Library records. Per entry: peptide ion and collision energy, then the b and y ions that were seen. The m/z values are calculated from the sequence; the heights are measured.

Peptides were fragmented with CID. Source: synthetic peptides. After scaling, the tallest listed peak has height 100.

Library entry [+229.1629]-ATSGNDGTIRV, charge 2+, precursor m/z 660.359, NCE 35
301.2073 13 b1
387.2714 4 y3
402.2550 7 b2
488.3191 2 y4
489.2870 5 b3
510.2594 2 y10++
545.3406 100 y5
546.3085 27 b4
601.8200 35 b10++
774.4105 5 y7
775.3784 100 b6
831.4319 5 y8
832.3998 5 b7
918.4639 7 y9
933.4475 9 b8
1019.5116 15 y10
1046.5316 7 b9

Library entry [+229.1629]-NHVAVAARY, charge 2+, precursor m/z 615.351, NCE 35
290.1661 1 y5++
325.6847 2 y6++
326.1924 52 b4++
338.1823 4 y2
344.2131 43 b1
375.2189 3 y7++
375.7266 41 b5++
409.2194 8 y3
411.2452 47 b6++
443.7483 4 y8++
446.7637 15 b7++
480.2565 24 y4
481.2720 74 b2
524.8143 100 b8++
579.3250 28 y5
580.3405 66 b3
650.3621 85 y6
651.3776 67 b4
749.4304 57 y7
750.4460 69 b5
821.4831 29 b6
886.4894 64 y8
892.5202 22 b7

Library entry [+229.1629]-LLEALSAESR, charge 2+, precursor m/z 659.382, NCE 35
262.1510 75 y2
343.2543 49 b1
391.1936 2 y3
431.7169 2 y8++
456.3383 39 b2
462.2307 7 y4
488.2589 7 y9++
549.2627 18 y5
585.3809 89 b3
662.3468 2 y6
733.3839 59 y7
769.5021 44 b5
856.5341 33 b6
862.4265 43 y8
927.5712 18 b7
975.5106 74 y9
1056.6139 100 b8
1143.6459 15 b9

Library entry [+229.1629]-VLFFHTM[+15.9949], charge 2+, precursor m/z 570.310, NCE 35
267.1009 24 y2
329.2386 4 b1
404.1598 9 y3
437.2628 43 b5++
442.3227 5 b2
487.7867 100 b6++
551.2283 6 y4
589.3911 13 b3
698.2966 2 y5
736.4595 48 b4
811.3807 4 y6
873.5184 44 b5
974.5661 2 b6

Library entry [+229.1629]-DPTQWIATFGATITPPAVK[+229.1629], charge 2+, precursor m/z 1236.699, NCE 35
345.1971 1 b1
376.2757 9 y1
475.3441 7 y2
543.2976 2 b3
546.3813 8 y3
643.4340 17 y4
671.3562 10 b4
740.4868 100 y5
808.4847 1 y14++
841.5345 40 y6
857.4355 25 b5
901.5244 1 y15++
954.6185 10 y7
970.5195 32 b6
1041.5566 26 b7
1055.6663 18 y8
1064.6039 2 y18++
1126.7034 8 y9
1142.6044 19 b8
1183.7247 31 y10
1289.6727 11 b9
1330.7932 11 y11
1346.6942 12 b10
1417.7313 21 b11
1431.8409 12 y12
1502.8781 19 y13
1518.7791 11 b12
1615.9620 8 y14
1631.8630 6 b13
1732.9108 34 b14
1802.0414 4 y15

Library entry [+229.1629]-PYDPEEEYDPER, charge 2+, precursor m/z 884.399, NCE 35
401.2143 53 y3
490.2863 5 b2
533.7198 2 y8++
605.3132 100 b3
679.3046 5 y5
808.3472 6 y6
831.4086 5 b5
937.3898 5 y7
960.4512 6 b6
1089.4938 5 b7
1163.4851 91 y9
1252.5571 2 b8
1278.5121 2 y10
1367.5841 67 b9
1441.5754 1 y11
1593.6794 4 b11

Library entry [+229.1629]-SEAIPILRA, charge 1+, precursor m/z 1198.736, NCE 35
446.2448 27 b2
517.2819 60 b3
569.3770 14 y5
630.3660 100 b4
682.4610 16 y6
727.4188 8 b5
753.4981 76 y7
840.5028 26 b6
882.5407 5 y8
953.5869 20 b7
1109.6880 58 b8

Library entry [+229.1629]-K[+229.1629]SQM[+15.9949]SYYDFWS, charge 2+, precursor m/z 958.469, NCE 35
554.2245 3 y4
587.4281 6 b1
600.3284 6 b6++
681.8600 12 b7++
739.3735 100 b8++
802.5187 3 b3
812.9077 91 b9++
905.9474 58 b10++
1199.6494 3 b6

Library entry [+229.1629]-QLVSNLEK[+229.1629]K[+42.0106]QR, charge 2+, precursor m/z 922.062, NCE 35
303.1775 2 y2
358.2288 54 b1
471.3128 61 b2
473.2831 19 y3
570.3813 60 b3
593.8589 7 y7++
637.3749 10 y8++
657.4133 19 b4
685.9240 7 b8++
686.9091 11 y9++
743.4512 20 y10++
770.9768 21 b9++
771.4562 42 b5
830.5410 87 y4
835.0061 43 b10++
884.5403 26 b6
959.5836 25 y5
1013.5829 59 b7
1072.6676 21 y6
1186.7106 24 y7
1273.7426 100 y8
1370.8408 11 b8
1372.8110 51 y9
1485.8950 51 y10
1540.9463 10 b9
1669.0049 29 b10

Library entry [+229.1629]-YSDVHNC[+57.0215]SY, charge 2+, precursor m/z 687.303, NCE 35
393.2336 2 b1
416.2136 13 b5++
429.1439 7 y3
473.2350 40 b6++
480.2656 2 b2
543.1868 16 y4
553.2504 65 b7++
595.2925 100 b3
596.7664 51 b8++
680.2457 8 y5
694.3609 19 b4
779.3141 46 y6
831.4199 45 b5
945.4628 19 b6
981.3730 2 y8

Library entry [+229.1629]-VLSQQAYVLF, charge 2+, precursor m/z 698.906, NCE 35
279.1703 35 y2
378.2387 12 y3
442.3227 12 b2
541.3021 12 y4
612.3392 6 y5
856.5090 24 b6
1019.5723 41 b7
1118.6407 100 b8

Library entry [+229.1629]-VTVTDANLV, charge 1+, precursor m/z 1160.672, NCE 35
329.2386 1 b1
430.2863 6 b2
529.3547 13 b3
531.2773 4 y5
630.4024 10 b4
745.4293 78 b5
816.4664 26 b6
832.4411 1 y8
930.5094 59 b7
1043.5934 100 b8

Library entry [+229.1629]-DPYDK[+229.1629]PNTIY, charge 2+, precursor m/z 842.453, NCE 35
345.1971 34 b1
539.3027 12 b5++
587.8290 2 b6++
605.3132 3 b3
607.3086 2 y5
644.8505 14 b7++
670.3584 4 y9++
695.3744 26 b8++
720.3402 100 b4
751.9164 58 b9++
964.5665 71 y6
1077.5980 9 b5
1079.5934 3 y7
1339.7096 37 y9

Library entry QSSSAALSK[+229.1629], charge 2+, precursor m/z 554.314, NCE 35
216.0979 4 b2
303.1299 5 b3
359.7367 1 y5++
376.2757 48 y1
390.1619 4 b4
403.2527 3 y6++
446.7687 5 y7++
461.1991 10 b5
463.3078 100 y2
490.2847 15 y8++
532.2361 47 b6
576.3918 47 y3
645.3203 19 b7
647.4290 43 y4
718.4661 10 y5
732.3522 10 b8
805.4981 10 y6
892.5301 8 y7
979.5621 3 y8